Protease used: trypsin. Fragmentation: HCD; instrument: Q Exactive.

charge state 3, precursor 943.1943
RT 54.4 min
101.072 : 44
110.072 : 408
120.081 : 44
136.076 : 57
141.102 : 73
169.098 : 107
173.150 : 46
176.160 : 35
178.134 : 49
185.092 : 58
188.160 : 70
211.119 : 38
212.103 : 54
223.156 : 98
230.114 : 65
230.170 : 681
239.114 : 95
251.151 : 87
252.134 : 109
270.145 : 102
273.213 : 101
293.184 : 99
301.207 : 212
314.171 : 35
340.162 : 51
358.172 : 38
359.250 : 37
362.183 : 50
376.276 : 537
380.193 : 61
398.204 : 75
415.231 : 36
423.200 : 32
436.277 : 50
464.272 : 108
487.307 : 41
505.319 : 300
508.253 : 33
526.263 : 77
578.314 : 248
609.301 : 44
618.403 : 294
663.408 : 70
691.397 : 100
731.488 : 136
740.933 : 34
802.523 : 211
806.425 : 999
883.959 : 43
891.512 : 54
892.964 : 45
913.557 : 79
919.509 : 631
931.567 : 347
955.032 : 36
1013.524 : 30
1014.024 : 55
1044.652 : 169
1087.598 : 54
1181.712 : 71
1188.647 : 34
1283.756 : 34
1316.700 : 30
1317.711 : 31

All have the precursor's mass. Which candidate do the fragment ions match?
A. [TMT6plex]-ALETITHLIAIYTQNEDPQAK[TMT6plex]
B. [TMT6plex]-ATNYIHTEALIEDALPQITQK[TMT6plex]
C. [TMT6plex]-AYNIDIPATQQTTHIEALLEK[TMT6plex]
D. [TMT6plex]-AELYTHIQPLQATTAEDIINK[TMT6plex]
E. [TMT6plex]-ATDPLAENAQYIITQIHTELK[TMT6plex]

Final answer: C, [TMT6plex]-AYNIDIPATQQTTHIEALLEK[TMT6plex]. Count of matched b and y ions: 2 for A, 2 for B, 19 for C, 2 for D and 3 for E.

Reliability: firm, 99%
Assignments: 101.072 is imm(Q), 110.072 is imm(H), 136.076 is imm(Y), 141.102 is int PA-CO, 169.098 is int PA, 211.119 is int TH-CO, 212.103 is int TQ-H2O, 223.156 is int HI-CO, 230.114 is int TQ, 230.170 is cleaved tag, 239.114 is int TH, 251.151 is int HI, 252.134 is int PAT-H2O, 270.145 is int PAT, 273.213 is a1, 301.207 is b1, 314.171 is int IEA, 340.162 is int TTH, 358.172 is int TQQ, 359.250 is y1-NH3, 362.183 is int HIE-H2O, 376.276 is y1, 380.193 is int HIE, 398.204 is int PATQ, 436.277 is a2, 464.272 is b2, 487.307 is y2-H2O, 505.319 is y2, 526.263 is int PATQQ, 578.314 is b3, 618.403 is y3, 663.408 is a4, 691.397 is b4, 731.488 is y4, 802.523 is y5, 806.425 is b5, 891.512 is a6, 913.557 is y6-H2O, 919.509 is b6, 931.567 is y6, 955.032 is y15²⁺, 1013.524 is b16²⁺, 1014.024 is b16²⁺+i, 1044.652 is y7, 1087.598 is b8, 1181.712 is y8, 1188.647 is b9, 1316.700 is b10, 1317.711 is b10+i